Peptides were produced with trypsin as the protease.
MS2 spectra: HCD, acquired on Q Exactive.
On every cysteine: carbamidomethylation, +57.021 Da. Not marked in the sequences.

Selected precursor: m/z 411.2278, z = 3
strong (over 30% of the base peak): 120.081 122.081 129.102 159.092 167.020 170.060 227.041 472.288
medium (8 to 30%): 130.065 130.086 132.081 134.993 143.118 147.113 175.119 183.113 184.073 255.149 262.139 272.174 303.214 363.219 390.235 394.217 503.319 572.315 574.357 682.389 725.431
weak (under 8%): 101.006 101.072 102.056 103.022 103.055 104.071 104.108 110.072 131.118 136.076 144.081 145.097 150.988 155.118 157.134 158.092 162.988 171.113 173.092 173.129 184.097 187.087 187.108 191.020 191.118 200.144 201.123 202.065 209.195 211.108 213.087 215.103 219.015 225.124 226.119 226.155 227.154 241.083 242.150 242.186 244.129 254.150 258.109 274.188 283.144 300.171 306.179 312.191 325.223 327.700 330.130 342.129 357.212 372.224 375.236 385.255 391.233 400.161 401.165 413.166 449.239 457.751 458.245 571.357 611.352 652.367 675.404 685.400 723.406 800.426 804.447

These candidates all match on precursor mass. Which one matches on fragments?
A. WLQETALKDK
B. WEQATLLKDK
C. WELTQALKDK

It's A: WLQETALKDK. Count of matched b and y ions: 8 for A, 4 for B and 5 for C.

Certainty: 99%
What each peak is: 159.092 imm. W, 129.102 y1-18, 272.174 a2, 262.139 y2, 390.235 y3, 147.113 y1, 503.319 y4, 130.086 y1-17, 394.217 y7-17^2, 574.357 y5, 458.245 y8-17^2, 102.056 imm. E, 187.108 y3-17^2, 675.404 y6, 804.447 y7, 457.751 y8-18^2, 244.129 y2-18, 101.072 imm. Q, 372.224 y3-18, 300.171 b2